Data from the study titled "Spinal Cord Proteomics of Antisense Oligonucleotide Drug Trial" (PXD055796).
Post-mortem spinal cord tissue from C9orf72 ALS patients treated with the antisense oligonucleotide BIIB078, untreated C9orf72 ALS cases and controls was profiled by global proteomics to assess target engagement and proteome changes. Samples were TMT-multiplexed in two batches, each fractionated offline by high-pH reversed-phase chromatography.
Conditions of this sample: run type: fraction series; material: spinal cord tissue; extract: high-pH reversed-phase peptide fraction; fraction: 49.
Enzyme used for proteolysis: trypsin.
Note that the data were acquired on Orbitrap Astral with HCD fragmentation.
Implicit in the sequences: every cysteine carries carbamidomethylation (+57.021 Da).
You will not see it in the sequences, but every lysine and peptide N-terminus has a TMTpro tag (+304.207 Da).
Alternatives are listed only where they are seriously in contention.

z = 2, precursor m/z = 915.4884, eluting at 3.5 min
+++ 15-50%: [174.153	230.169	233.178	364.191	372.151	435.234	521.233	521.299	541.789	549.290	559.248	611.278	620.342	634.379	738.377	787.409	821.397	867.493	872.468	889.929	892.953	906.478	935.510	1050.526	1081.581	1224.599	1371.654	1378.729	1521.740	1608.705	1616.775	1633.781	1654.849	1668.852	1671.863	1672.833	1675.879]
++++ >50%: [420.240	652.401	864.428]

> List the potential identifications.
DELSDVSQGGSK (prob. 0.99)

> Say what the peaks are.
420.240 is b1; 521.299 is a2; 549.290 is b2; 634.379 is a3; 652.401 is y4; 864.428 is b5; 867.493 is y6; 906.478 is parent-H2O^2; 1050.526 is b7; 1081.581 is y8